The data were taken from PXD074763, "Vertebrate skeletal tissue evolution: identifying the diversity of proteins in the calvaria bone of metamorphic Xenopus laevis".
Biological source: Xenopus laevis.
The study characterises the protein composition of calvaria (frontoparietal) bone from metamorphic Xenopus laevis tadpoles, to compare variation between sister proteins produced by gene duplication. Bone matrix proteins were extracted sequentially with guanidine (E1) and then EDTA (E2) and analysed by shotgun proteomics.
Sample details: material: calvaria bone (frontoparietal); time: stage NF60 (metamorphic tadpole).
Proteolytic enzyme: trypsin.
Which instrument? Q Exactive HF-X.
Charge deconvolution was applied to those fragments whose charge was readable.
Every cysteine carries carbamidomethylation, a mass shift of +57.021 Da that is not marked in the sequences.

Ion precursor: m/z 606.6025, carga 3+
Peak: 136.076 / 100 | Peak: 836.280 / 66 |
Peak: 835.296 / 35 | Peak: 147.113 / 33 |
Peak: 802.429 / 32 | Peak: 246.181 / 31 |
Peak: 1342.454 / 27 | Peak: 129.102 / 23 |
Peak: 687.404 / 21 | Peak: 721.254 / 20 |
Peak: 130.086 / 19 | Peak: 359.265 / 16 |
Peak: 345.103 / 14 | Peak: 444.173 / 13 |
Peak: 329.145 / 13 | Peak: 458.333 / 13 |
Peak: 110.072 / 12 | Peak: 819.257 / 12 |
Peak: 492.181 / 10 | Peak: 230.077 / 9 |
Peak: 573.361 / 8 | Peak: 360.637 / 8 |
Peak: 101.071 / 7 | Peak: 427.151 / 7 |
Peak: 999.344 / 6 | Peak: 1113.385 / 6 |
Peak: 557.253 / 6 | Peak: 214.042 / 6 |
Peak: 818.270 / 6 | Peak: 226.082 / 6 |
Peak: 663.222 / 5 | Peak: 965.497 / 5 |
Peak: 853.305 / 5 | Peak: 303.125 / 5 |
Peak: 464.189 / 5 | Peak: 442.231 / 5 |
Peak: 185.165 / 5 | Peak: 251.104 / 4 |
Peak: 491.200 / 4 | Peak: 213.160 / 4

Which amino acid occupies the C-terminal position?
It is lysine (K).

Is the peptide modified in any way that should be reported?
The answer is no.

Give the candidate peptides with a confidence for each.
QNEHNDDYDNDVIVK 99%

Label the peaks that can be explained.
136.076 Imm-Y, 836.280 b7-NH3, 835.296 b7-H2O, 147.113 y1, 802.429 y7, 246.181 y2, 1342.454 b11-H2O, 129.102 y1-H2O, 687.404 y6, 721.254 b6-NH3, 130.086 y1-NH3, 359.265 y3, 345.103 NDD internal, 444.173 DNDV internal, 329.145 NDV internal, 458.333 y4, 110.072 Imm-H, 492.181 b4-NH3, 230.077 ND internal, 573.361 y5, 360.637 b6-H2O²⁺, 101.071 a1, 999.344 b8-NH3, 1113.385 b9-H2O, 226.082 b2-NH3, 965.497 y8, 853.305 b7, 303.125 b5-H2O²⁺, 442.231 NDVI internal, 185.165 VI-CO internal, 491.200 b4-H2O, 213.160 VI internal

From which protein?
Uncharacterized protein (XELAEV_18005805mg, A0A974I303), residues 235 to 249; the same sequence is also encoded elsewhere (other genes: 1).

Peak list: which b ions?
b7.